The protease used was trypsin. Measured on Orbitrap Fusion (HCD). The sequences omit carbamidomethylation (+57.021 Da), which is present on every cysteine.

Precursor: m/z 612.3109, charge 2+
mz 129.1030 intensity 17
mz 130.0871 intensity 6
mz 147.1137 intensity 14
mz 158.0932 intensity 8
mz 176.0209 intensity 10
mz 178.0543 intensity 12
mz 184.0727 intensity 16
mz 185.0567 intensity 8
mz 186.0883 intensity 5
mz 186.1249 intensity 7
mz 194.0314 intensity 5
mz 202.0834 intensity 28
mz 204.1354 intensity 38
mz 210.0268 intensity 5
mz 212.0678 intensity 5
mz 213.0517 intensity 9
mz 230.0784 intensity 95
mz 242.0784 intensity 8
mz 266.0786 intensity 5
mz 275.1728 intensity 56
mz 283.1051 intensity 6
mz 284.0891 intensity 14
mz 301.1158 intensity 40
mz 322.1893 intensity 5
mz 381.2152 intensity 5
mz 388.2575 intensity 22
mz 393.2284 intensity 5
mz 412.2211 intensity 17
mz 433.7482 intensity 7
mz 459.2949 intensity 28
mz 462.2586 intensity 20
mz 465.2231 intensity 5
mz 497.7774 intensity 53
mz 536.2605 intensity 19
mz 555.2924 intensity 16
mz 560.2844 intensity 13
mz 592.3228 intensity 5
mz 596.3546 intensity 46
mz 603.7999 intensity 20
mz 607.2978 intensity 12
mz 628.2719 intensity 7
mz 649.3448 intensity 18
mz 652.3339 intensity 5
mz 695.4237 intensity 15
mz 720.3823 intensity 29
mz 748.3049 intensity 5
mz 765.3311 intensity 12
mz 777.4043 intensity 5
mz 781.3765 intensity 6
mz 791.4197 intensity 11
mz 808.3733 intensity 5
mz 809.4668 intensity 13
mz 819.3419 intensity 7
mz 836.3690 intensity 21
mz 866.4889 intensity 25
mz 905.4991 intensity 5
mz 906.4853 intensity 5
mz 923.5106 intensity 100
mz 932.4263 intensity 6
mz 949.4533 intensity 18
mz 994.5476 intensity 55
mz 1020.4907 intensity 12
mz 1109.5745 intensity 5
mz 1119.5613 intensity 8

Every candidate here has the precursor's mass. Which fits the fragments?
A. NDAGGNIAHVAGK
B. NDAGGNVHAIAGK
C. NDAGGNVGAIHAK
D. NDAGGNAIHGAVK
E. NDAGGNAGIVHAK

NDAGGNVHAIAGK, option B.

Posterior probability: 0.99
Peak labels:
  923.51 y10
  230.08 b2
  275.17 y3
  994.55 y11
  497.78 y11++
  596.35 y6
  301.12 b3
  204.14 y2
  202.08 a2
  459.29 y5
  866.49 y9
  388.26 y4
  836.37 b9
  603.80 precursor-NH3++
  462.26 y10++
  949.45 b10
  129.10 y1-H2O
  555.29 y12++
  695.42 y7
  284.09 b3-NH3
  147.11 y1
  809.47 y8
  765.33 b8
  1020.49 b11
  213.05 b2-NH3
  433.75 y9++
  819.34 b9-NH3
  628.27 b7
  186.12 y2-H2O
  130.09 y1-NH3
  283.11 b3-H2O
  932.43 b10-NH3
  808.37 a9
  1109.57 y12
  322.19 int HAI
  748.30 b8-NH3
  393.23 int HAIA
  212.07 b2-H2O
  906.49 y10-NH3
  186.09 int AGG